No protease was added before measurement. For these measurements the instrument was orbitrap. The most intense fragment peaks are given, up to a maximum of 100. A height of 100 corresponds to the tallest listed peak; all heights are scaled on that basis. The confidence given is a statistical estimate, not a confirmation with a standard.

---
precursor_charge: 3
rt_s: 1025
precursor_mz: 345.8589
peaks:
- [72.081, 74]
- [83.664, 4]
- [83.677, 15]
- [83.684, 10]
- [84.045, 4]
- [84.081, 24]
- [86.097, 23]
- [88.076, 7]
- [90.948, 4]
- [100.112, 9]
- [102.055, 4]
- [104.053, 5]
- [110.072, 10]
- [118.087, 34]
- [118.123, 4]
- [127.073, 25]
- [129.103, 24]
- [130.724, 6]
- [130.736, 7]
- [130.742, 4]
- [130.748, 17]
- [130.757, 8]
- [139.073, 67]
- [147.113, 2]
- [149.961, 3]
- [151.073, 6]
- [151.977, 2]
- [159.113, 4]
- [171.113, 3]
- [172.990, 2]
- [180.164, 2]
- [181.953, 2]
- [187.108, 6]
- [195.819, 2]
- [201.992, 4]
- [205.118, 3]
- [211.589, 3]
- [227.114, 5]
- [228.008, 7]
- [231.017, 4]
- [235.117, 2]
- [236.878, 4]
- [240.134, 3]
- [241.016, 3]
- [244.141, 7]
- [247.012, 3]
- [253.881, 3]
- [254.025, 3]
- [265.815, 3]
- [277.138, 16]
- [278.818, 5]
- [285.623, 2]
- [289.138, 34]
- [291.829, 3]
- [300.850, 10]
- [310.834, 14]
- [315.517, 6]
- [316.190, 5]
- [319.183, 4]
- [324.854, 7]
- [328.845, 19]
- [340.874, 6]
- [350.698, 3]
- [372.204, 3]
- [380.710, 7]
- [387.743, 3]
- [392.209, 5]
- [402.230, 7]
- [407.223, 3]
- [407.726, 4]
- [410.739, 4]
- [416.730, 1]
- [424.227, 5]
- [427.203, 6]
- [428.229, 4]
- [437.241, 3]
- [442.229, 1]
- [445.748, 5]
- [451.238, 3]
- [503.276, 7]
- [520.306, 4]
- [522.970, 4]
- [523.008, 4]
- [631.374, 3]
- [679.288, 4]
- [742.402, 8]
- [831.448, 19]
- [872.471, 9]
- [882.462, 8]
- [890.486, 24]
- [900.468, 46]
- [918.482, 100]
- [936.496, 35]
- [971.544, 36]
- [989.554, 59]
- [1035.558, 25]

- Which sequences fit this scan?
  {"SRMKKEASV": "very high, 99%"}

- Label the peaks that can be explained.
  y1 (118.087), y2 (205.118), b2 (244.141), b4 (503.276), b5 (631.374), b5++ (316.190), b6++ (380.710), b7 (831.448), b8 (918.482), y2-H2O (187.108), b2-NH3 (227.114), b6-H2O (742.402), b7-H2O++ (407.223), b8-H2O (900.468), b8-NH3++ (451.238), a8 (890.486), parent (1035.558), immonium V (72.081), immonium E-H2O (84.045), immonium K-NH3 (84.081), immonium E (102.055), immonium M (104.053)